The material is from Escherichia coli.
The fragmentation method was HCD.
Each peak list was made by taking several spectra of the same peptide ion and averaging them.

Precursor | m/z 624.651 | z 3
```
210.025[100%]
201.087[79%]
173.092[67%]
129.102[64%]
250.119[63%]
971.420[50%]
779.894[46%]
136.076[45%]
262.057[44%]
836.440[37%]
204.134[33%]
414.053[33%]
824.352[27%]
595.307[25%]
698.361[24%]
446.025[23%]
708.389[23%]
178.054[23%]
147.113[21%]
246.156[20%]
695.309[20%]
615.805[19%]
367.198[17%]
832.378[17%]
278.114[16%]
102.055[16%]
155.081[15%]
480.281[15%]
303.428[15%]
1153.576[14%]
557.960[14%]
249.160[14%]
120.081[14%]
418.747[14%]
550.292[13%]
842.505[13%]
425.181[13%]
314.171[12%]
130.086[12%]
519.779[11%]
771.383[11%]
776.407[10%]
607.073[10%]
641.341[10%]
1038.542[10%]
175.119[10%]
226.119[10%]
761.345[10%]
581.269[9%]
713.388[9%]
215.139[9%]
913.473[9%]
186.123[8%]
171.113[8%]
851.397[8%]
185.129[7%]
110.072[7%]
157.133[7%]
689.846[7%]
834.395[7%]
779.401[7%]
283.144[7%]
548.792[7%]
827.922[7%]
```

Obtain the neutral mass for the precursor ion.
Result 1870.931 Da; calc: (m/z − 1.00728) × 3.

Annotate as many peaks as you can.
102.055: immonium E, 129.102: y1-H2O, 130.086: y1-NH3, 136.076: immonium Y, 147.113: y1, 173.092: a2, 186.123: y2-H2O, 201.087: b2, 204.134: y2, 250.119: internal YN-CO, 278.114: internal YN, 314.171: b3, 367.198: y3, 418.747: y7++, 480.281: y4, 519.779: y9++, 557.960: y14+++, 595.307: y5, 641.341: y11++, 689.846: y12-NH3++, 698.361: y12++, 708.389: y6, 771.383: y13-NH3++, 779.894: y13++, 827.922: y14-NH3++, 834.395: b7, 836.440: y14++, 1038.542: y9, 1153.576: y10

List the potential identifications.
AEIYNKDSN[Deamidated]KLDLYGK - 99%